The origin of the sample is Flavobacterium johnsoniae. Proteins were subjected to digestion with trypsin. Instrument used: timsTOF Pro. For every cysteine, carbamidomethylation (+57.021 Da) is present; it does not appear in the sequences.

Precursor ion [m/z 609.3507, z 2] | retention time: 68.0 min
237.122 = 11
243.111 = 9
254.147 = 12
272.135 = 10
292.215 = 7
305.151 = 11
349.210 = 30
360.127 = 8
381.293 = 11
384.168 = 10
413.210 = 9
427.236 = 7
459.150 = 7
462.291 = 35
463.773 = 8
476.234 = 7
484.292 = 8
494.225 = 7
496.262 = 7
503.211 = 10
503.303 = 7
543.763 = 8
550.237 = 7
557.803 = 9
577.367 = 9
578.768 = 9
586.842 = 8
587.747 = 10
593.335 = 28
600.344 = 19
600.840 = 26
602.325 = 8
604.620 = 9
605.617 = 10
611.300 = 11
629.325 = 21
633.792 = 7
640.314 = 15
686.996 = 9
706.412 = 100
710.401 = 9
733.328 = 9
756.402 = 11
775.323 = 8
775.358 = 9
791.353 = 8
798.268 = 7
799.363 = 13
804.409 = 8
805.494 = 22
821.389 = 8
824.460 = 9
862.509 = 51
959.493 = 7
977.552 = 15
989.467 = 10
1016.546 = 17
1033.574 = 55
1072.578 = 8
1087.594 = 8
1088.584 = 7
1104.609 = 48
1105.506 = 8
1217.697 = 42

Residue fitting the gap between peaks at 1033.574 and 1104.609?
Observed 71.035, residue mass 71.037, matched to alanine (A).

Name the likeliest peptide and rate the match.
LAGNGVLMITTK, secure, 99%

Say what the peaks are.
706.41 is y6 | 1033.57 is y10 | 862.51 is y8 | 1104.61 is y11 | 1217.70 is precursor | 462.29 is y4 | 349.21 is y3 | 593.34 is y5 | 600.84 is precursor-17^2+ | 805.49 is y7 | 600.34 is precursor-18^2+ | 1016.55 is y10-17 | 756.40 is b8 | 243.11 is internal AGN | 413.21 is b5 | 1087.59 is y11-17